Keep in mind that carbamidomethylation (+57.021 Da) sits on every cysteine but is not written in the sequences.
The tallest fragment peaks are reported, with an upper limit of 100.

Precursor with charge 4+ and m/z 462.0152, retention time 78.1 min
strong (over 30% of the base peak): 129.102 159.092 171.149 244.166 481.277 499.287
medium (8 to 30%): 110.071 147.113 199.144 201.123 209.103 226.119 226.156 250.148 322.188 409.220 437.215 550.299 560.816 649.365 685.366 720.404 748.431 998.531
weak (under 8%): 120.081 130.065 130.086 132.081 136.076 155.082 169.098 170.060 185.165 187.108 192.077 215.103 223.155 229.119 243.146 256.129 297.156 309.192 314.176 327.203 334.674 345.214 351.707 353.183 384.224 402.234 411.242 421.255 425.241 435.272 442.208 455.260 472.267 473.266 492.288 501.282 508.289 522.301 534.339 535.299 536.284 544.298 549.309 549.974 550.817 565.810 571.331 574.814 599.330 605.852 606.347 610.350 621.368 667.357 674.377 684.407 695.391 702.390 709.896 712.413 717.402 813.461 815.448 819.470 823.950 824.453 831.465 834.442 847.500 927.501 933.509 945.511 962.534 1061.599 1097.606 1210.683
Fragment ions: y1 +K 147.113, y2 +P 244.166, y3 +T 345.214, y4 +G 402.234, y5 +P 499.287, y5^2 250.148, y6 +W 685.366, y7 +K 813.461, y8 +N 927.501, y9 +A 998.531, y10 +V 1097.606, y10^2 549.309, y11 +L 1210.683, y11^2 605.852, y12^2 +H 674.377, y13^2 +A 709.896, y15^2 +DL 823.950, b2 +VV 199.144, b3 +D 314.176, b7 748.431, b8 +V 847.500, y1-18 129.102, y1-17 130.086, y2-18 226.156, y3-18 327.203, y4-18 384.224, y5-18 481.277, y6-18 667.357, y6-17^2 334.674, y15-17^2 815.448, b10-17^2 508.289, a2 171.149, internal-PG 155.082, internal-VD-28 187.108, internal-DL-28 201.123, internal-AH 209.103, internal-VD 215.103, internal-DL 229.119, internal-NK 243.146, internal-PGT 256.129, internal-LAH 322.188, internal-PGTP 353.183, internal-AHLV 421.255, internal-LAHL 435.272, internal-DLAH 437.215, internal-WPGT 442.208, imm H 110.071, imm W 159.092, y15^2 iso1 824.453
Match: VVDLAHLVANKWPGTPK
Est. probability: 99%
Next best: -
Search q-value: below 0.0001
Order taken from the database: none

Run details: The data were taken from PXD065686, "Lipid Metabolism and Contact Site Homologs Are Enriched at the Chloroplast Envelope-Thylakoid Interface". Organism: Lathyrus oleraceus. Recorded for this sample: material: chloroplast membrane fraction; extract: sucrose gradient membrane fraction, in-gel tryptic digest. The protease used was trypsin. Spectrometer: Orbitrap Eclipse.